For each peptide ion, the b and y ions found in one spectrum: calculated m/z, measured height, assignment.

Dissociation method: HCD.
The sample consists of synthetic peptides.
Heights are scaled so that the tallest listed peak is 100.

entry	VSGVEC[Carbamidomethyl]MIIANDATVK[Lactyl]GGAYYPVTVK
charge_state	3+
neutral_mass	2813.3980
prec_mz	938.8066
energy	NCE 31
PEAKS
m/z 147.113 (I=37) [y1] / m/z 187.108 (I=1) [b2] / m/z 244.129 (I=10) [b3]
m/z 246.181 (I=8) [y2] / m/z 343.198 (I=10) [b4] / m/z 347.229 (I=51) [y3]
m/z 446.297 (I=2) [y4] / m/z 472.240 (I=9) [b5] / m/z 499.271 (I=33) [y9²⁺]
m/z 543.350 (I=100) [y5] / m/z 627.840 (I=12) [y11²⁺] / m/z 632.271 (I=1) [b6]
m/z 706.413 (I=27) [y6] / m/z 869.477 (I=18) [y7] / m/z 880.932 (I=1) [b16²⁺]
m/z 940.514 (I=6) [y8] / m/z 989.479 (I=6) [b9] / m/z 997.535 (I=24) [y9]
m/z 1054.557 (I=85) [y10] / m/z 1060.517 (I=3) [b10] / m/z 1254.673 (I=57) [y11]
m/z 1286.145 (I=2) [y23²⁺] / m/z 1353.741 (I=18) [y12] / m/z 1360.624 (I=7) [b13]
//

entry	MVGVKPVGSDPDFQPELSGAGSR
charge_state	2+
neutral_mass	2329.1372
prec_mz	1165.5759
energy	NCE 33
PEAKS
m/z 175.119 (I=8) [y1] / m/z 319.172 (I=7) [y3] / m/z 447.231 (I=13) [y5]
m/z 534.263 (I=13) [y6] / m/z 647.347 (I=13) [y7] / m/z 873.442 (I=76) [y9]
m/z 908.429 (I=34) [y18²⁺] / m/z 1001.501 (I=16) [y10] / m/z 1148.569 (I=30) [y11]
m/z 1263.596 (I=4) [y12] / m/z 1360.649 (I=100) [y13] / m/z 1475.676 (I=8) [y14]
m/z 1562.708 (I=8) [y15] / m/z 1619.730 (I=23) [y16] / m/z 1815.851 (I=45) [y18]
//

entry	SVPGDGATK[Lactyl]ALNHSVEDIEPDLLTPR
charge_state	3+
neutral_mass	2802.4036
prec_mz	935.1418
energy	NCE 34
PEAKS
m/z 175.119 (I=20) [y1] / m/z 187.108 (I=10) [b2] / m/z 272.172 (I=12) [y2]
m/z 284.160 (I=4) [b3] / m/z 373.219 (I=9) [y3] / m/z 406.237 (I=6) [y7²⁺]
m/z 486.303 (I=7) [y4] / m/z 599.388 (I=40) [y5] / m/z 714.414 (I=6) [y6]
m/z 810.915 (I=7) [y14²⁺] / m/z 811.467 (I=100) [y7] / m/z 924.479 (I=7) [y16²⁺]
m/z 940.510 (I=33) [y8] / m/z 959.997 (I=4) [y17²⁺] / m/z 1053.594 (I=26) [y9]
m/z 1060.055 (I=9) [y18²⁺] / m/z 1110.579 (I=13) [y19²⁺] / m/z 1168.621 (I=25) [y10]
m/z 1174.608 (I=10) [y21²⁺] / m/z 1232.122 (I=7) [y22²⁺] / m/z 1260.632 (I=18) [y23²⁺]
m/z 1297.663 (I=37) [y11] / m/z 1309.159 (I=23) [y24²⁺] / m/z 1320.654 (I=4) [b13]
m/z 1396.732 (I=20) [y12] / m/z 1483.764 (I=25) [y13] / m/z 1620.823 (I=8) [y14]
m/z 1734.866 (I=5) [y15] / m/z 1847.950 (I=4) [y16]
//

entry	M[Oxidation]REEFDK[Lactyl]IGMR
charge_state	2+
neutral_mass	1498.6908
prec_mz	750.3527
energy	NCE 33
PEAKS
m/z 175.119 (I=80) [y1] / m/z 363.181 (I=20) [y3] / m/z 476.265 (I=12) [y4]
m/z 676.381 (I=100) [y5] / m/z 676.835 (I=22) [y10²⁺] / m/z 791.408 (I=20) [y6]
m/z 824.324 (I=24) [b6] / m/z 938.476 (I=32) [y7] / m/z 1024.440 (I=15) [b7]
m/z 1067.519 (I=24) [y8] / m/z 1137.525 (I=8) [b8] / m/z 1196.562 (I=43) [y9]
//